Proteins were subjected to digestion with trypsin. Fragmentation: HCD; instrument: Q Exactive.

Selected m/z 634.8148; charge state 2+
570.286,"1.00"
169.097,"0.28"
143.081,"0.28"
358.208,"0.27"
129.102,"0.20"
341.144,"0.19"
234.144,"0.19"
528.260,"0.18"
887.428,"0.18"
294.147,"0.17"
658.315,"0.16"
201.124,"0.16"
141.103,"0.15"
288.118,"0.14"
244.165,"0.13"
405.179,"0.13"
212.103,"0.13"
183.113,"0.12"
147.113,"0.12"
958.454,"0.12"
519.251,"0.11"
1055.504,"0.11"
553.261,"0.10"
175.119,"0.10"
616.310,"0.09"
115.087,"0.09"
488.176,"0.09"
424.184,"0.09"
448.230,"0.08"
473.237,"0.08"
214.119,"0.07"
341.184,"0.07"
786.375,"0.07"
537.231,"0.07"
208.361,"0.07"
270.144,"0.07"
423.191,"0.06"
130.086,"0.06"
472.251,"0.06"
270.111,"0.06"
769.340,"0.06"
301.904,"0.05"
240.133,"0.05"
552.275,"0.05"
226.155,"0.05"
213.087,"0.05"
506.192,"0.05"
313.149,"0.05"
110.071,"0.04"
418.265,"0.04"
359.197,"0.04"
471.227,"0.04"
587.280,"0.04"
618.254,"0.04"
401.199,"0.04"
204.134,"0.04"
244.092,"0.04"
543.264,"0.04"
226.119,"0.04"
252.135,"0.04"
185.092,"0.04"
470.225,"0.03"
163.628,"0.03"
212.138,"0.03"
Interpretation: AAAPATQADNPGGK (prob. 0.99)
Elemental formula: C52H85N17O20
Mass error: -0.5 ppm
Share of listed intensity explained: 37%
Backbone bonds with an ion: 11 of 13
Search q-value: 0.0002
Neutral mass: 1267.615 Da
Stretches of unproven order: P11-G12
What each peak is: b2 = 143.08, y4 = 358.21, y1-H2O = 129.10, y11^2 = 528.26, y9 = 887.43, y7 = 658.32, int. PGG = 212.10, y1 = 147.11, y10 = 958.45, y11-H2O^2 = 519.25, y11 = 1055.50, a2 = 115.09, b3 = 214.12, y4-NH3 = 341.18, y8 = 786.38, int. PAT = 270.14, y1-NH3 = 130.09, y5 = 472.25, y8-NH3 = 769.34, int. AAP = 240.13, y6 = 587.28, y2 = 204.13, int. PAT-H2O = 252.14